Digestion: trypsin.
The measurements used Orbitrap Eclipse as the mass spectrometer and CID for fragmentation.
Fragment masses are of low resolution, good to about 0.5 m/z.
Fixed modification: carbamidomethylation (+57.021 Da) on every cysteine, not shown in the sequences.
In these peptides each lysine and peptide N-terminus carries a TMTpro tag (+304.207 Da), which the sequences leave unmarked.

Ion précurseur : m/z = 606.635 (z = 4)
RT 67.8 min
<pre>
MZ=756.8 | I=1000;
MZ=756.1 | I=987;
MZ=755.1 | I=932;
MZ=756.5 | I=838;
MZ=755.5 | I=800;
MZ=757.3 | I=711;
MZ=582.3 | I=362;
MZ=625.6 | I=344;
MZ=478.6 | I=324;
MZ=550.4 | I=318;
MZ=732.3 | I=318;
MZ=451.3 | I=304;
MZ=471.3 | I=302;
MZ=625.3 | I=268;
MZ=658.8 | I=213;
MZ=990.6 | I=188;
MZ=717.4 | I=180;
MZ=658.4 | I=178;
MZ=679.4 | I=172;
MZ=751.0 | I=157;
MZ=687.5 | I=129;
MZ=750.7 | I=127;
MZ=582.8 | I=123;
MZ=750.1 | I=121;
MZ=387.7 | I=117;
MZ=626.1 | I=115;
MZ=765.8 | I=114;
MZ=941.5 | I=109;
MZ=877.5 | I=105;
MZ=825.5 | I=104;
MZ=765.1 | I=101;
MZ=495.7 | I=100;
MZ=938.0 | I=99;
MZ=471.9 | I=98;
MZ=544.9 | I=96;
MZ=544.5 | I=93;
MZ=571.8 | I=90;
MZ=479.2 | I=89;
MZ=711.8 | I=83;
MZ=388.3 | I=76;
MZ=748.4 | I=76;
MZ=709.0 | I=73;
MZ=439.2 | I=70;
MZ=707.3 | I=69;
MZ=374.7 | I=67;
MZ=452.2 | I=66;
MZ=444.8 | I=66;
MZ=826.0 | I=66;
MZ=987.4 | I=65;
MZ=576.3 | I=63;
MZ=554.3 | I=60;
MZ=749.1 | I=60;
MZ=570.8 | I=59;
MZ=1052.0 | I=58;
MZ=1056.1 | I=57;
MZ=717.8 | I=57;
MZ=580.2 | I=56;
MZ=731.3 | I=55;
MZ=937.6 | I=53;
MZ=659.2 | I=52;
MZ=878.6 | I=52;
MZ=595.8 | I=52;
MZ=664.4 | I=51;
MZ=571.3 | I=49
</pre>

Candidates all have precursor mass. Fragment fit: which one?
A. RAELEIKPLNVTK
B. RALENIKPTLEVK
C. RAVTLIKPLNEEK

(B)

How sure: confident
Explained peaks: {"b4++": 387.7, "b5++": 444.8, "y1": 451.3, "y1 isotope": 452.2, "b7+++": 478.6, "y6++": 495.7, "b9+++ or y9-H2O+++": 544.9, "y2": 550.4, "b12+++": 658.8, "y3": 679.4, "y7++": 711.8, "b7++": 717.4, "b4-H2O": 756.5, "b8++": 765.8, "y9++": 825.5, "b12++": 987.4, "y6": 990.6}